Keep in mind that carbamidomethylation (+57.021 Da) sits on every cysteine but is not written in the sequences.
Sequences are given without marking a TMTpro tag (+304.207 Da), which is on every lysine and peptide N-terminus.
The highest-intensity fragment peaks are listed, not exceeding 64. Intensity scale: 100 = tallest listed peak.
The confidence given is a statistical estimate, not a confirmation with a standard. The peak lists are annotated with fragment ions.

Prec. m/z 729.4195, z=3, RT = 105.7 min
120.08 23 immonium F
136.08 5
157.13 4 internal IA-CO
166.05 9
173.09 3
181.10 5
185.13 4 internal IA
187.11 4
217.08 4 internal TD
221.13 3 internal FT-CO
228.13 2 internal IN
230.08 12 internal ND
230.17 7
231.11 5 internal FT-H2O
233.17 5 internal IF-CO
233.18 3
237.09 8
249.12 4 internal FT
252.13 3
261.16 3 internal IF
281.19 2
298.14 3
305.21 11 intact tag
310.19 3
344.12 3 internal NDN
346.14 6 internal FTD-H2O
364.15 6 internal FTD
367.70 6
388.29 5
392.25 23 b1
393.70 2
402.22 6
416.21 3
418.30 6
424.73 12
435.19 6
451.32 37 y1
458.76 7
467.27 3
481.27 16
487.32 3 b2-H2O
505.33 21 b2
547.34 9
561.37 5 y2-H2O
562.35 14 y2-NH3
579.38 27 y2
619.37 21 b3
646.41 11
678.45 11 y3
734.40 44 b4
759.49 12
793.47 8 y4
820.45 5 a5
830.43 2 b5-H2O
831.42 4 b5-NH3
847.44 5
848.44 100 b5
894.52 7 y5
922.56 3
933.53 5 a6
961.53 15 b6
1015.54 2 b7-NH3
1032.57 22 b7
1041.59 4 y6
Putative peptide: SINDNIAIFTDVQK
Reliability: 99%
Not ruled out: none close
PTMs: only the fixed ones; Molecular formula: C85[13C]14H162N20[15N]4O30; Calculated monoisotopic mass: 2185.2240 Da; Precursor mass error: +5.8 ppm; Share of listed intensity explained: 74%; Bond coverage: 13 of 13; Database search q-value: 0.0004; Taxon: Rattus norvegicus

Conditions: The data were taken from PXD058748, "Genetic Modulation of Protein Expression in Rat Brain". Sample species: Rattus norvegicus. Experimental condition: material: whole brain. The digestion used trypsin. Fragment spectra were generated by HCD and measured on Orbitrap Fusion.